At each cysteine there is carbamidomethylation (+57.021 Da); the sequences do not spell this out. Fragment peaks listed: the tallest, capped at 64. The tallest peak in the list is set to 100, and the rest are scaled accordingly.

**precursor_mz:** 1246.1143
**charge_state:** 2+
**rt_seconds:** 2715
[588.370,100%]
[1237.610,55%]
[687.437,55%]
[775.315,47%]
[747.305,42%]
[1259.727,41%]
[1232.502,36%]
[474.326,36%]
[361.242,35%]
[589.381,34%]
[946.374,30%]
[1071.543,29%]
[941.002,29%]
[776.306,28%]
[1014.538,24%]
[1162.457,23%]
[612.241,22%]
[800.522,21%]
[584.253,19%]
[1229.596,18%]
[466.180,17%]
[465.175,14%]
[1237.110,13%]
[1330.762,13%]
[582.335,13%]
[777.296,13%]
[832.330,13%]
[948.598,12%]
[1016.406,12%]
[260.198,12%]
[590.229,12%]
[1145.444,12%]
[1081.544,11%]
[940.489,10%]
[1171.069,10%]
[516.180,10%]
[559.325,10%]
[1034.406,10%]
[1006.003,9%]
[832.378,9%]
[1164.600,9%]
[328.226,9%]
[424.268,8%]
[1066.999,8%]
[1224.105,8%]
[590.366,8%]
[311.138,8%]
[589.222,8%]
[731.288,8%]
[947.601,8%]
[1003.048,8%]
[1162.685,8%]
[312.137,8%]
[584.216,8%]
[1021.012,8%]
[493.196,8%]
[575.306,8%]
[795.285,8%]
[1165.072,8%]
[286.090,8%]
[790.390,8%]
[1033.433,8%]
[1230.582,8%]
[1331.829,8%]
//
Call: YWDFYGNSQAPTNFLVNLTLK (0.99)
Modified residues: none | Precursor mass error: -3.2 ppm | Precursor neutral mass: 2490.214 Da | Residues whose order the peaks leave open: S8-Q9, T12-N13, L20-K21
Peak annotations:
588.370,y5
1237.610,precursor-NH3(2+)
687.437,y6
775.315,b5
1259.727,y11
1232.502,b10
474.326,y4
361.242,y3
946.374,b7
1071.543,y19(2+)
612.241,b4
800.522,y7
584.253,a4
465.175,b3
1237.110,precursor-H2O(2+)
1330.762,y12
832.330,b6
260.198,y2
940.489,y17(2+)
1164.600,y20(2+)
311.138,FY internal
947.601,y8
1162.685,y10

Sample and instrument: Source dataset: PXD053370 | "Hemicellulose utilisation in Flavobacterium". The sample was sourced from Flavobacterium sp. F52. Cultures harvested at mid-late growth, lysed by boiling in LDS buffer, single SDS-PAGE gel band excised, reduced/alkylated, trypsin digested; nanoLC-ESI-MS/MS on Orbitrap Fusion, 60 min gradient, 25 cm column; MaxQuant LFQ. Sample details: strain: DSM2064 (UW101); material: whole cells; medium: minimal A medium with xyloglucan. Digested with trypsin. Acquisition was done on Orbitrap Fusion.